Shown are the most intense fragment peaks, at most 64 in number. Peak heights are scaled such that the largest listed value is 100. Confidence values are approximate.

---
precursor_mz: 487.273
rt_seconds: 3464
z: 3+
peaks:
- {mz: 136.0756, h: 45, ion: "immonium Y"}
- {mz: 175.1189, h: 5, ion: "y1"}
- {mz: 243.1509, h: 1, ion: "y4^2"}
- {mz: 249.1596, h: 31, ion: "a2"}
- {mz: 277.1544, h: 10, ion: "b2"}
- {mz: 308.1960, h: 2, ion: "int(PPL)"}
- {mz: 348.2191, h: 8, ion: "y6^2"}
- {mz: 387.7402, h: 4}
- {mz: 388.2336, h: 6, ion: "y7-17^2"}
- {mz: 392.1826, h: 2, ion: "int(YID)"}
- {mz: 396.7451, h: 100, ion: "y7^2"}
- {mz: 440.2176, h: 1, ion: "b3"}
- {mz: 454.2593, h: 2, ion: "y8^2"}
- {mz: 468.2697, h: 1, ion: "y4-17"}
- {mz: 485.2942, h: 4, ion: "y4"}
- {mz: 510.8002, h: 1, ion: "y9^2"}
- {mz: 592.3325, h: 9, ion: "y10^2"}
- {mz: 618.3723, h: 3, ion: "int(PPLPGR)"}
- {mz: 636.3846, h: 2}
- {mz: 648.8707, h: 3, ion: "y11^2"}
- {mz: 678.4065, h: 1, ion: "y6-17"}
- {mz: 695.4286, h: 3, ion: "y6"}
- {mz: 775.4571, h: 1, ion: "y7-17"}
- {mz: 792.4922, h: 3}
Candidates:
#1 YLYIDPPLPGRR	confident
Formula: C69H106N18O17
Intensity explained: 96%
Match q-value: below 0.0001
Observed mass: 1458.797 Da
Order not shown by the fragments: P7-L8, P9-R11

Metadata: Taxon: Dicentrarchus labrax. Recorded for this sample: material: blood serum. Proteins were digested with trypsin. The spectra were recorded on Orbitrap Exploris 480.